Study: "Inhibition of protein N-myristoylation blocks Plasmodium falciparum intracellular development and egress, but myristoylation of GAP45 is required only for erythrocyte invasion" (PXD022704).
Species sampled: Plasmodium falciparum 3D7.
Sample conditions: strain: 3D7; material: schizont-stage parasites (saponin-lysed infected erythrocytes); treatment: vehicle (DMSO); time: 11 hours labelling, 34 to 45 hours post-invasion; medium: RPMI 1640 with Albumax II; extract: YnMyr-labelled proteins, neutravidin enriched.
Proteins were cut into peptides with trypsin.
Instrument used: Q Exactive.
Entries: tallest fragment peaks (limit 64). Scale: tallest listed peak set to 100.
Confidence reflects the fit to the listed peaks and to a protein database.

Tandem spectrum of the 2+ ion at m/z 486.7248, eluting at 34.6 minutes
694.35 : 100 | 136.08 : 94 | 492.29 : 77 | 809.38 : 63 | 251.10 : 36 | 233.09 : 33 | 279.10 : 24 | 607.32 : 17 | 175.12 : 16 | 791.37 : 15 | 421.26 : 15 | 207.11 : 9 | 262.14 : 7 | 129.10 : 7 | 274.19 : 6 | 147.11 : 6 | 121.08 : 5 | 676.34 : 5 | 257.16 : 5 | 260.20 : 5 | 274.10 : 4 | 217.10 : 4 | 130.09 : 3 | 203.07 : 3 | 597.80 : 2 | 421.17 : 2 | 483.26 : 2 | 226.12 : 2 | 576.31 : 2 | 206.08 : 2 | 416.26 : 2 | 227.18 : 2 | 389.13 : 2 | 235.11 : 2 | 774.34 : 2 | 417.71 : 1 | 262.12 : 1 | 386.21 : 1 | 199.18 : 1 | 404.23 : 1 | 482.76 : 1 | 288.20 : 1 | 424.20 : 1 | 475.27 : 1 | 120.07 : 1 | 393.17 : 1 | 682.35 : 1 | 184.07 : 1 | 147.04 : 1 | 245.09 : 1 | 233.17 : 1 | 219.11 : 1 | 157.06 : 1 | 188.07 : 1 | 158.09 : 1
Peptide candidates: {"YDSDAFVR": "99%"}
Calculated mass: 971.4349 Da
Error: +0.2 ppm
Intensity explained: 81%
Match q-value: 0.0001
From protein: Aminopeptidase N (M1AAP, O96935)
Organism: Plasmodium falciparum
Measured neutral mass: 971.435 Da
Fragment assignments: 175.12 -> y1 +R; 274.19 -> y2 +V; 421.26 -> y3 +F; 492.29 -> y4 +A; 607.32 -> y5 +D; 694.35 -> y6 +S; 809.38 -> y7 +D; 279.10 -> b2 +YD; 158.09 -> y1-NH3; 257.16 -> y2-NH3; 404.23 -> y3-NH3; 475.27 -> y4-NH3; 676.34 -> y6-H2O; 791.37 -> y7-H2O; 251.10 -> a2; 203.07 -> DS internal; 219.11 -> AF internal; 274.10 -> SDA internal; 421.17 -> SDAF internal; 136.08 -> immonium Y